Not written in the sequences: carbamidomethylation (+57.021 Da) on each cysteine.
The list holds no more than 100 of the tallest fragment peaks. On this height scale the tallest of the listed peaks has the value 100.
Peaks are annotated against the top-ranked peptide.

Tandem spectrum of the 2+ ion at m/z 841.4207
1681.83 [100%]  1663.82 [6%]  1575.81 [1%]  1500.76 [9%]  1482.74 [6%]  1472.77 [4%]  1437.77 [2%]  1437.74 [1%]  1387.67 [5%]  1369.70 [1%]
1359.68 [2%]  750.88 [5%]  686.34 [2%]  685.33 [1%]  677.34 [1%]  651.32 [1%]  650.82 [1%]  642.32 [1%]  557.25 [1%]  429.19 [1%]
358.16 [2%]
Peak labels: 1437.77 [y13]; 358.16 [b3]; 429.19 [b4]; 557.25 [b5]; 650.82 [b12++]; 1387.67 [b13]; 1500.76 [b14]; 750.88 [b14++]; 642.32 [b12-NH3++]; 685.33 [b13-H2O++]; 1482.74 [b14-H2O]; 1359.68 [a13]; 1472.77 [a14]; 1681.83 [precursor]; 651.32 [b12++ iso1]
Putative IDs:
* EDIAQKSKAEAESLY (99%)
Error: +3.7 ppm | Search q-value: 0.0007 | Protein: Keratin, type II cytoskeletal 1 (KRT1, P04264)

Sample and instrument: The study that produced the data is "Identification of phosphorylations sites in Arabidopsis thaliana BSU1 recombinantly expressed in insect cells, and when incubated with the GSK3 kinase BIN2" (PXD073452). The sample was prepared from Arabidopsis thaliana. The study maps in vitro phosphorylation sites of the Arabidopsis phosphatase BSU1 (Kelch domain, phosphatase domain and full-length protein) expressed in baculovirus-infected insect cells. The proteins were analysed alone (control) or after incubation with the GSK3 kinase BIN2 expressed in E. coli, with ATP and MgCl2. Digestion of the proteins employed chymotrypsin.